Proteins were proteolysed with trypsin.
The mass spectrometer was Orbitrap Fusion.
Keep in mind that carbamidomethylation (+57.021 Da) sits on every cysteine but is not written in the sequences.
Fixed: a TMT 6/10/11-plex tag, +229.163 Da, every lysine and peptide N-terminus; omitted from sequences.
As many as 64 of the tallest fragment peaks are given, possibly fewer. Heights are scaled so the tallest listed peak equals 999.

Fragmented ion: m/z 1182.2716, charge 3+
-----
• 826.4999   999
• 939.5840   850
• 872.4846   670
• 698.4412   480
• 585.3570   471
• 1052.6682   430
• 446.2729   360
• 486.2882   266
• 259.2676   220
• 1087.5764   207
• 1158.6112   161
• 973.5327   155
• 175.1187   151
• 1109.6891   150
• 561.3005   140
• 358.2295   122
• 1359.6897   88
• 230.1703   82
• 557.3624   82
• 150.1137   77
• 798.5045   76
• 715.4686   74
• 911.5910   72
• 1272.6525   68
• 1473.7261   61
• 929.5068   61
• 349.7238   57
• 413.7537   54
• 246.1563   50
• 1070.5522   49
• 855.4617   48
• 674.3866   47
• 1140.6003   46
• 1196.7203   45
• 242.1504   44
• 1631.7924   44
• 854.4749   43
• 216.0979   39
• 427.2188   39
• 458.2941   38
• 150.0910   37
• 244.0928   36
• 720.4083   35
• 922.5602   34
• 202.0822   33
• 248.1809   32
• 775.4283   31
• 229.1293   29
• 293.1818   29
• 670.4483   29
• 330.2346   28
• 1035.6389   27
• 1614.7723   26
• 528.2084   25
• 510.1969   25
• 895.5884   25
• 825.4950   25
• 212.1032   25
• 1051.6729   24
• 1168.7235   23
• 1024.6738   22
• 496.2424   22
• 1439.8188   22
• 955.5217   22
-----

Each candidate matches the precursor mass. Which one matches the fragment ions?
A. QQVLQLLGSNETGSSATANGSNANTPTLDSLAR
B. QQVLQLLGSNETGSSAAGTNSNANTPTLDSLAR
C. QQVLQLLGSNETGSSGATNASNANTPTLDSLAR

The answer is B. b and y ions matched: 22 for A, 24 for B and 22 for C.

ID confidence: firm
Marked peaks: 175.1187 [y1], 202.0822 [internal SN], 216.0979 [internal TN], 229.1293 [y2-NH3], 230.1703 [whole tag], 242.1504 [internal LQ], 244.0928 [internal NE], 246.1563 [y2], 330.2346 [a1], 358.2295 [b1], 427.2188 [internal PTLD], 446.2729 [y4], 458.2941 [a2], 486.2882 [b2], 557.3624 [a3], 561.3005 [y5], 585.3570 [b3], 670.4483 [a4], 674.3866 [y6], 698.4412 [b4], 775.4283 [y7], 798.5045 [a5], 826.4999 [b5], 854.4749 [y8-H2O], 855.4617 [y8-NH3], 872.4846 [y8], 911.5910 [a6], 922.5602 [b6-NH3], 939.5840 [b6], 955.5217 [y9-H2O], 973.5327 [y9], 1024.6738 [a7], 1035.6389 [b7-NH3], 1052.6682 [b7], 1070.5522 [y10-NH3], 1087.5764 [y10], 1109.6891 [b8], 1140.6003 [y11-H2O], 1158.6112 [y11], 1168.7235 [a9], 1196.7203 [b9], 1272.6525 [y12], 1359.6897 [y13], 1439.8188 [b11], 1473.7261 [y14], 1614.7723 [y16-NH3], 1631.7924 [y16]